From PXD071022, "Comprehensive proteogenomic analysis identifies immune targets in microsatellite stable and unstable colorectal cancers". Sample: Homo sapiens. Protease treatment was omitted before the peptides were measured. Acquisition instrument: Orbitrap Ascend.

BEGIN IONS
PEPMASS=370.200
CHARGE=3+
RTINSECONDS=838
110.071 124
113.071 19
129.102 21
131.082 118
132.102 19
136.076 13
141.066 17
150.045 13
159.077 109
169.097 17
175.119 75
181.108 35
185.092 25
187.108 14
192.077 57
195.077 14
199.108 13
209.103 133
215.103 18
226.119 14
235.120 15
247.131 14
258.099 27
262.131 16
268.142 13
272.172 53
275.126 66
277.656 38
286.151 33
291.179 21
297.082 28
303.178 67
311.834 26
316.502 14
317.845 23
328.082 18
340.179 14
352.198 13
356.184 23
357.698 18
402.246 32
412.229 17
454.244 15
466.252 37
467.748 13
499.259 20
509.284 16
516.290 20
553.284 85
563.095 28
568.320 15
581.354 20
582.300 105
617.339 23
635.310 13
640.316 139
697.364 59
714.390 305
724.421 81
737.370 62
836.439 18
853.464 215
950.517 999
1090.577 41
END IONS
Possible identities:
#1 GTPERAQPPR [0.99]
Theoretical neutral mass: 1107.5785 Da | Share of listed intensity explained: 50% | Protein match: USP6 N-terminal-like protein (USP6NL, Q92738) | Species: Homo sapiens | Observed mass: 1107.578 Da
Explained peaks:
- 175.12: y1
- 272.17: y2
- 568.32: y5
- 724.42: y6
- 853.46: y7
- 950.52: y8
- 159.08: b2
- 352.20: y3-NH3
- 836.44: y7-NH3
- 141.07: b2-H2O
- 131.08: a2
- 199.11: int. TP
- 226.12: int. QP
- 268.14: int. ER-H2O
- 286.15: int. ER
- 454.24: int. PERA
- 582.30: int. PERAQ
Probable second peptide in the scan: DAAHPTNVQR/3 at m/z 370.19, with y2 303.18, y3 402.25, y4 516.29, y5 617.34, y6 714.39